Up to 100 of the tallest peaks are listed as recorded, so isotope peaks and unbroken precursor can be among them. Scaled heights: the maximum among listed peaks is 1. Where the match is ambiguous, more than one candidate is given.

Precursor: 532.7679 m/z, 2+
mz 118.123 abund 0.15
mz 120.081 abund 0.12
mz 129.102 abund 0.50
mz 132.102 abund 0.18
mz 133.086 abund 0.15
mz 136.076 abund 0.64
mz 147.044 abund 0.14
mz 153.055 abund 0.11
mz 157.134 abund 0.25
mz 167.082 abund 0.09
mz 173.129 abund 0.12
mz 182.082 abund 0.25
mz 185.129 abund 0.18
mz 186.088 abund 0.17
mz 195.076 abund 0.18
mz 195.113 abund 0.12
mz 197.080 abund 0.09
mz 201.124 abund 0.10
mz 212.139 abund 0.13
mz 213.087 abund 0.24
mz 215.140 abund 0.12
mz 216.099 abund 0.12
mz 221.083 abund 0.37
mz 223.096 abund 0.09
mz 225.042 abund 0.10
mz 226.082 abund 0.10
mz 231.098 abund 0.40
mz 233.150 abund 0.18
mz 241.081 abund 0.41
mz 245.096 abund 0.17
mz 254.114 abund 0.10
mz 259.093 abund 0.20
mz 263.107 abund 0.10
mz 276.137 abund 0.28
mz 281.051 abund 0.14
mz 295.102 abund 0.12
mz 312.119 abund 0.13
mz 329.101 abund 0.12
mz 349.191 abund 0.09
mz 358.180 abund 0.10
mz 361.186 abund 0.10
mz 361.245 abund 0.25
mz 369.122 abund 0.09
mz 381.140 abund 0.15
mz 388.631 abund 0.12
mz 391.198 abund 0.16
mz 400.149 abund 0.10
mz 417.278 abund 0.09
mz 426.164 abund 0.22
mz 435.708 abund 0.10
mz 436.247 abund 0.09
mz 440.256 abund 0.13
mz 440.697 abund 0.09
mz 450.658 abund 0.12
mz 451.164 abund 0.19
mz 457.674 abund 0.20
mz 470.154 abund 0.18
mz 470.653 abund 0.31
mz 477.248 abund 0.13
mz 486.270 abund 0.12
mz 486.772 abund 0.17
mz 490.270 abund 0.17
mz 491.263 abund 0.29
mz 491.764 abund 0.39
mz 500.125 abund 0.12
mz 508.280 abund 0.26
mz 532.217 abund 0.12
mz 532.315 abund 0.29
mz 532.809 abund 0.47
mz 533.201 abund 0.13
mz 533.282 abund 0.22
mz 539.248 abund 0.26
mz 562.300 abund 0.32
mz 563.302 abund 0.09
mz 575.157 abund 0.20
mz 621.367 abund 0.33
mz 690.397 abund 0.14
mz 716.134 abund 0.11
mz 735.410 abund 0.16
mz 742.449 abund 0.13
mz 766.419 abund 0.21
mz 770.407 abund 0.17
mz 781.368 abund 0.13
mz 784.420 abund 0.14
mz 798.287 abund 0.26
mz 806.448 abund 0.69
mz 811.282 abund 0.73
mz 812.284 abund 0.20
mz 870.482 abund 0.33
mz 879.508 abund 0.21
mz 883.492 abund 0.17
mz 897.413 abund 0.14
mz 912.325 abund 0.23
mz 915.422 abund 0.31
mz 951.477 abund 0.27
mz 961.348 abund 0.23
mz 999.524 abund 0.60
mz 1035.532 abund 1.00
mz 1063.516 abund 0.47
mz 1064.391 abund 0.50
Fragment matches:
ion	m/z
y1	132.102
y2	233.150
y3	361.245
y4	508.280
y5	621.367
y6	735.410
y7	806.448
b2	259.093
y2-H2O	215.140
y4-H2O	490.270
y7-CH4SO	742.449
b2-H2O	241.081
b3-H2O	312.119
b4-H2O	426.164
b5-H2O	539.248
b8-H2O	915.422
a2	231.098
Suggested sequence: EEANLM[Oxidation]KTL
Confidence: 99%
Mods: oxidation on M6 | Theoretical neutral mass: 1063.5220 Da | Precursor mass error: -0.7 ppm | Explained intensity: 20% | Backbone bonds with an ion: 7 of 8 | Source protein: Tyrosine-protein kinase Lyn (LYN, P07948) | Species: Homo sapiens | Neutral mass: 1063.521 Da | Residues the ladder does not order: none

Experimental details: Sample species: Homo sapiens. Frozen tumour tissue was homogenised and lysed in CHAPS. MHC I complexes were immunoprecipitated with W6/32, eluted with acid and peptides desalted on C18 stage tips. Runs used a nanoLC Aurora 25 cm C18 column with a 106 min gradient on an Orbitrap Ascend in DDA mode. Sample conditions: material: primary tumor tissue (sigmoid colon); clinical group: colon adenocarcinoma; extract: HLA class I peptides (W6/32 immunoprecipitation). Digestion enzyme: none used. The data come from Orbitrap Ascend.